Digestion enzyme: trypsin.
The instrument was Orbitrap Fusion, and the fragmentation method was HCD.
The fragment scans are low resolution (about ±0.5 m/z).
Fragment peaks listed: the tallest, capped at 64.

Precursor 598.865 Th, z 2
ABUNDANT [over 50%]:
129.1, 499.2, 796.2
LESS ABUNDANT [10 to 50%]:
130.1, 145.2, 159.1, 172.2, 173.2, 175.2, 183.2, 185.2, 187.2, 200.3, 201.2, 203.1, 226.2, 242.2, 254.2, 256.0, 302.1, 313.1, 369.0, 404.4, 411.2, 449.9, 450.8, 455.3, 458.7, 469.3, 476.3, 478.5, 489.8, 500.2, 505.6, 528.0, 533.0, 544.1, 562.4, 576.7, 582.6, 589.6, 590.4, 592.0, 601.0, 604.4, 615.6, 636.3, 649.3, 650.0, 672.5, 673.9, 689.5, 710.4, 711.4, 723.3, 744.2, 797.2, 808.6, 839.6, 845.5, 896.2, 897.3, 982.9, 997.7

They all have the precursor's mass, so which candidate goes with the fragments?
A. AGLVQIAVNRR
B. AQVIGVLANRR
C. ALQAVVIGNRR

Best fit: A
b and y ions matched: 8 for A, 6 for B and 5 for C.

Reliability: confident, 98%
Labelled peaks: 129.1 is b(2), 175.2 is y(1), 242.2 is b(3), 469.3 is b(5), 478.5 is y(8)(2+), 589.6 is prec-H2O(2+)